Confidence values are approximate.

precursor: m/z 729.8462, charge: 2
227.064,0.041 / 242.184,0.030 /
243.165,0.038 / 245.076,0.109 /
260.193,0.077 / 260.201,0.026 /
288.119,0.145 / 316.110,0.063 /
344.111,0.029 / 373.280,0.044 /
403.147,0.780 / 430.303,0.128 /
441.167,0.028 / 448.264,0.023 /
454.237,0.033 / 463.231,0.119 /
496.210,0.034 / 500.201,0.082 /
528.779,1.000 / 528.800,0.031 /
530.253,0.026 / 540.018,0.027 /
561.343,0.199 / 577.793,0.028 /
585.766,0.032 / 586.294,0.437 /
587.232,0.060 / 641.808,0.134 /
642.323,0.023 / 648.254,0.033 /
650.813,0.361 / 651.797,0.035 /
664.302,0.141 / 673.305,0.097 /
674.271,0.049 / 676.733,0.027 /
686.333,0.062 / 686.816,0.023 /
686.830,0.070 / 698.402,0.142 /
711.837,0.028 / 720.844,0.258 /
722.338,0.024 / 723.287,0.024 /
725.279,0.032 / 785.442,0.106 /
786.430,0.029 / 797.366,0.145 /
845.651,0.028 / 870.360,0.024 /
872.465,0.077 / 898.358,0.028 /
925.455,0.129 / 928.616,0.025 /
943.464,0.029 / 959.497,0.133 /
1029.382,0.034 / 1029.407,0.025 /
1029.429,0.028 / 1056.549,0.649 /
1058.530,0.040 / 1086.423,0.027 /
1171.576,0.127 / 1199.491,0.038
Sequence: SAEDPSSSHMGIKI
P(correct): 0.99
Next best: nothing close
Matched intensity: 80%
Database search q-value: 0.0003
Organism: Mus musculus
Assigned peaks: 242.184 -> y_2-H2O; 245.076 -> internal-ED; 260.193 -> y_2; 288.119 -> b_3; 373.280 -> y_3; 403.147 -> b_4; 430.303 -> y_4; 500.201 -> b_5; 528.779 -> y_10++; 561.343 -> y_5; 586.294 -> y_11++; 587.232 -> b_6; 641.808 -> y_12-H2O++; 650.813 -> y_12++; 664.302 -> b_13++; 674.271 -> b_7; 686.333 -> y_13++; 686.830 -> y_13++ M+1; 698.402 -> y_6; 720.844 -> parent-H2O++; 785.442 -> y_7; 870.360 -> a_9; 872.465 -> y_8; 898.358 -> b_9; 959.497 -> y_9; 1029.382 -> b_10; 1056.549 -> y_10; 1086.423 -> b_11; 1171.576 -> y_11; 1199.491 -> b_12

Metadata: The sample originates from Mus musculus. The sample: material: muscle; extract: endogenous peptide extract. Take into account that no protease digestion was applied to these peptides. The mass spectrometer used for acquisition was timsTOF HT.